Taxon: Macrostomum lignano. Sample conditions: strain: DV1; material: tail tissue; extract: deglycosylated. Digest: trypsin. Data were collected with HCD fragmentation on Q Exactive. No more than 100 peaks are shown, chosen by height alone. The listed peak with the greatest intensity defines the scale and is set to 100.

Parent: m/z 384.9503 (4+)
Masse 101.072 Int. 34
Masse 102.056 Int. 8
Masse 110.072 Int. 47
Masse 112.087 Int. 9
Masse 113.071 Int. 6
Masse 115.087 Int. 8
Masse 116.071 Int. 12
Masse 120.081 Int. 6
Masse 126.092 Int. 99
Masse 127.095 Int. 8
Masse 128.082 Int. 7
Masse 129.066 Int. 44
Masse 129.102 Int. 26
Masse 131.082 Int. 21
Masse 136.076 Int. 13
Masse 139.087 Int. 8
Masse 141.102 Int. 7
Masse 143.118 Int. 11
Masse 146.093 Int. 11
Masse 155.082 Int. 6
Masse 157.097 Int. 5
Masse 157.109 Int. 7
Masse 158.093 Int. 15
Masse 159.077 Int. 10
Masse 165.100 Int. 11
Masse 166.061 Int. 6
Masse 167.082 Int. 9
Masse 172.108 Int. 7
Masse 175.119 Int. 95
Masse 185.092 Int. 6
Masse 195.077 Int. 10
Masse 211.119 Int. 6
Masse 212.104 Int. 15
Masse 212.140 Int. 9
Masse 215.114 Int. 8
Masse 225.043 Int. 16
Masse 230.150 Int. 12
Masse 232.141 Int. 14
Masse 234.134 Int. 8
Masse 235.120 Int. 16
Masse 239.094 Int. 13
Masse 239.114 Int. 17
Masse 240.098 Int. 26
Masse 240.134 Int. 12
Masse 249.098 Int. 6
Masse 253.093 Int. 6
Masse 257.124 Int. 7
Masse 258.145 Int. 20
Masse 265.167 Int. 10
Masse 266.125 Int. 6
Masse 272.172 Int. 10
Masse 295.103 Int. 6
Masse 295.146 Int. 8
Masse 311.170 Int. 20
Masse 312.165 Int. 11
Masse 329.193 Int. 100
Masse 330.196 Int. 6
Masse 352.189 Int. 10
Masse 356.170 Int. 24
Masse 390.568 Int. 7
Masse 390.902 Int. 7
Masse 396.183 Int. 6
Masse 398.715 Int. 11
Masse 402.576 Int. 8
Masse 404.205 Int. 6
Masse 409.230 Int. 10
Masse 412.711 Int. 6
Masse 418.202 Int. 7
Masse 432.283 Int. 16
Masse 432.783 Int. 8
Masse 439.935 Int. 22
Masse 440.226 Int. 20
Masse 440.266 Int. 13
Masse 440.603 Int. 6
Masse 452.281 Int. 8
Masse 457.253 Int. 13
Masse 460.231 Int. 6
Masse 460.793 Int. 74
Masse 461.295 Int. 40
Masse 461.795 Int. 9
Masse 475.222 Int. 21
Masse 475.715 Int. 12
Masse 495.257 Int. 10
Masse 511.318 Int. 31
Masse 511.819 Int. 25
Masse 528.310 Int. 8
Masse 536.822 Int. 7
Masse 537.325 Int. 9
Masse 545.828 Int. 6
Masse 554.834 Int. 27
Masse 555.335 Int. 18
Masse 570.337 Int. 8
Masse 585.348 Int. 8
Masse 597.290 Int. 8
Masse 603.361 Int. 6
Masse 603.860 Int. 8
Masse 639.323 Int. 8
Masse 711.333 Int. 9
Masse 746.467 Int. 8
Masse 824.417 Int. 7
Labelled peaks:
* 175.119 = y1+
* 232.141 = y2+
* 329.193 = y3+
* 165.100 = y3++
* 457.253 = y4+
* 570.337 = y5+
* 257.124 = b2+
* 157.109 = y1-H2O+
* 158.093 = y1-NH3+
* 215.114 = y2-NH3+
* 312.165 = y3-NH3+
* 440.226 = y4-NH3+
* 239.114 = b2-H2O+
* 240.098 = b2-NH3+
* 418.202 = b7-H2O++
* 475.222 = b8-H2O++
* 475.715 = b8-NH3++
* 101.072 = a1+
* 460.231 = internal QPPH
* 597.290 = internal PPHQH
* 711.333 = internal PPHQHN
* 110.072 = immonium H
* 112.087 = immonium R-NH3
* 330.196 = y3+ iso1
Possible sequences: {"QQPPHQHNLQPGR": 0.99}
Mods: none | Elemental formula: C65H101N25O19 | Share of listed intensity explained: 33% | Backbone bonds with an ion: 6 of 12 | From protein: SH3 domain-containing protein (BOX15_Mlig011590g2, A0A267F138) | Observed mass: 1535.772 Da